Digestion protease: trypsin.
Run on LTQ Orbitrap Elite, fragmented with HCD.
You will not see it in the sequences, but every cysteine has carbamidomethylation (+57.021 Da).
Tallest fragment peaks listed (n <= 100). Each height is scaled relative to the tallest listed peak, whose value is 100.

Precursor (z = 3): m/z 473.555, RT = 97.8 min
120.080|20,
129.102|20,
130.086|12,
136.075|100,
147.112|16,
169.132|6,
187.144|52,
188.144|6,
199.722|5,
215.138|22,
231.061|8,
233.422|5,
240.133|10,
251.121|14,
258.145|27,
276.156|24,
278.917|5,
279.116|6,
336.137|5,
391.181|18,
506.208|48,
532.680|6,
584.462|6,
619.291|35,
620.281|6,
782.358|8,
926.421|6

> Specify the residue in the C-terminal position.
Lysine (K).

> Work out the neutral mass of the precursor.
Neutral mass: 1417.643 Da; formula: (m/z − 1.00728) × 3.

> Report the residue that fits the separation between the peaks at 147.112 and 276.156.
Gap of 129.044 observed, consistent with residue mass 129.043 for glutamate (E).

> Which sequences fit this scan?
TLMFGSYLDDEK
Confidence in the match: 0.99
Other contenders: nothing close

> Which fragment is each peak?
- 147.112: y1 +K
- 276.156: y2 +E
- 391.181: y3 +D
- 506.208: y4 +D
- 619.291: y5 +L
- 782.358: y6 +Y
- 215.138: b2 +TL
- 129.102: y1-H2O
- 130.086: y1-NH3
- 258.145: y2-H2O
- 187.144: a2
- 231.061: int. DD
- 251.121: int. MF-CO
- 279.116: int. MF
- 336.137: int. MFG
- 120.080: imm F
- 136.075: imm Y

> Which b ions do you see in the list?
b2.

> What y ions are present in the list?
y1, y2, y3, y4, y5 and y6.

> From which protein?
Alpha-1-acid glycoprotein 2 (ORM2, P19652), residues 127 to 138.